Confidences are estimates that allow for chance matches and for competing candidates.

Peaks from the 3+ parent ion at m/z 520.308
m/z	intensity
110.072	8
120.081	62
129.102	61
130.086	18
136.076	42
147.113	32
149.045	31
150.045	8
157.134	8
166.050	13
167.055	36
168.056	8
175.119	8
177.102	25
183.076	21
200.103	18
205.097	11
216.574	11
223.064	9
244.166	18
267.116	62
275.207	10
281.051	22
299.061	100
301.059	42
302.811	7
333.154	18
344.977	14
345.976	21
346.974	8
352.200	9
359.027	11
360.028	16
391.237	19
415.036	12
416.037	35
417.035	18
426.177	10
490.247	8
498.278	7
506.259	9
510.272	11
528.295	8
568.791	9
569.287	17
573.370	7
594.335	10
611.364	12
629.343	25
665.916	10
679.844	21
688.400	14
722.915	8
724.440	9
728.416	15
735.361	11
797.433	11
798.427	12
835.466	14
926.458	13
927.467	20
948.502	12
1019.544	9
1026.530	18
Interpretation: NNLRILFDNAIKK
Confidence in the match: 99%
Modified residues: none
Intensity explained: 22%
Backbone bonds with an ion: 8 of 12
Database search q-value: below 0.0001
Protein match: Asparagine synthetase [glutamine-hydrolyzing] (Asns, Q61024)
Protein's organism: Mus musculus
Fragment assignments: 147.113 y1+; 275.207 y2+; 573.370 y5+; 688.400 y6+; 835.466 y7+; 665.916 y11++; 498.278 b4+; 611.364 b5+; 724.440 b6+; 129.102 y1-H2O+; 130.086 y1-NH3+; 594.335 b5-NH3+; 120.081 imm(F)

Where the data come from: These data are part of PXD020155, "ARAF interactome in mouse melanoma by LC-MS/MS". Source organism: Mus musculus. Experimental condition: strain: NRAS-mutated mouse melanoma cells; material: cultured melanoma cells; medium: HAM F-12 with 10% fetal bovine serum; extract: anti-ARAF immunoprecipitation, on-bead tryptic digest. The peptides result from digestion with trypsin. Acquisition: HCD on Q Exactive HF-X.